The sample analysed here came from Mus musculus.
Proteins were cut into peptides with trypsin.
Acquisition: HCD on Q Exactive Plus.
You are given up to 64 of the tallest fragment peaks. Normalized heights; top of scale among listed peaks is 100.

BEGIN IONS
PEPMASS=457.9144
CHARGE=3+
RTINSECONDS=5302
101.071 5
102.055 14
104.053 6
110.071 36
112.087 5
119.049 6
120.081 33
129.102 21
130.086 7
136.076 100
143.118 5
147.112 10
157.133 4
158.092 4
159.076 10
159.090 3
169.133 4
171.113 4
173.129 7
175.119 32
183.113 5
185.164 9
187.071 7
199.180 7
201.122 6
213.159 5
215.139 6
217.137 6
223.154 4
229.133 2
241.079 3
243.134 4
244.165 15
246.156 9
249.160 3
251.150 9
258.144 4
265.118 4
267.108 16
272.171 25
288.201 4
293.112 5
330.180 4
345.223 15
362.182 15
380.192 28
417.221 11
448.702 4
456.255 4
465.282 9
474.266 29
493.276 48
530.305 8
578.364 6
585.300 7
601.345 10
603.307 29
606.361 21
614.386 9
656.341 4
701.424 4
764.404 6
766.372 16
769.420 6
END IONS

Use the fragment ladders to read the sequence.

Since the precursor at m/z 457.9144 has charge 3+, its neutral mass is 1370.721 Da.

The y ladder begins at 19.018 (water plus a proton) and is read from the C-terminus:
y1 175.119: +156.101 = R
y2 246.156: +71.037 = A
y3 345.223: +99.067 = V
y4 474.266: +129.043 = E
y5 603.307: +129.041 = E
y6 766.372: +163.065 = Y
From the last y ion to the intact peptide (MH+): 605.36 = a gap (residues unknown)

b series from the N-terminal end, starting value H+ (1.007):
b2 267.108: +266.101 = maybe E + H; order not shown
b3 380.192: +113.084 = L/I
b4 493.276: +113.084 = L/I
b5 606.361: +113.085 = L/I
b6 769.420: +163.059 = Y

These steps get as far as [gap 266.101]LLLYEEVAR, leaving the gaps open. L = Leu or Ile.

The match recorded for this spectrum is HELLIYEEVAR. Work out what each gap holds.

Gap 266.101 -> HE (266.102)
Its calculated mass is 1370.719 Da, and the precursor gives 1370.721.

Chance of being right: 99%
Labelled peaks: [(136.076, "immonium Y"), (493.276, "b4"), (110.071, "immonium H"), (175.119, "y1"), (474.266, "y4"), (603.307, "y5"), (380.192, "b3"), (606.361, "b5"), (267.108, "b2"), (766.372, "y6"), (362.182, "b3-H2O"), (345.223, "y3"), (102.055, "immonium E"), (465.282, "a4"), (246.156, "y2"), (585.300, "y5-H2O"), (769.420, "b6"), (215.139, "int(EL-CO)"), (578.364, "a5"), (293.112, "int(YE)"), (112.087, "immonium R-NH3"), (143.118, "int(VA-CO)"), (158.092, "y1-NH3"), (243.134, "int(EL)"), (265.118, "int(YE-CO)"), (456.255, "y4-H2O"), (171.113, "int(VA)")]
Probable second peptide in the scan: HLEIIYAINQR (3+), giving b2 251.150, y3 417.221, y4 530.305, y5 601.345, y6 764.404